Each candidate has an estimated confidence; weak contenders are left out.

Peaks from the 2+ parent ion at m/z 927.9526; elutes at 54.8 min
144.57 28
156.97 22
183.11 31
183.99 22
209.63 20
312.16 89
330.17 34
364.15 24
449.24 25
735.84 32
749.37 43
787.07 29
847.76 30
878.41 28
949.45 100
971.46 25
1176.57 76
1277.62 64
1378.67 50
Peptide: ISEFTTNLAEEEEKSK
Conf.: very likely
Modified residues: none; Calculated monoisotopic mass: 1853.8895 Da; Precursor error: +0.6 ppm; Matched intensity: 70%; Cleavages seen: 7 of 15; Source protein: Myosin-9 (LOC127357124, A0A8C4IEE6); Organism: Dicentrarchus labrax; Order not fixed by the main ion series: I1-E3, N7-L8, E11-K16
Interpreted peaks:
* 749.37 = y6
* 878.41 = y7 +E
* 949.45 = y8 +A
* 1176.57 = y10 +NL
* 1277.62 = y11 +T
* 1378.67 = y12 +T
* 330.17 = b3 +ISE
* 183.11 = b2-H2O
* 312.16 = b3-H2O
* 364.15 = int SEF

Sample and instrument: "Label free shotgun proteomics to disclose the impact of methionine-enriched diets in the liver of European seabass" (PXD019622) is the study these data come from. Origin (species): Dicentrarchus labrax. Recorded for this sample: material: liver; time: 85 days of feeding. Protease used: trypsin. Measurements were performed with Q Exactive as the instrument.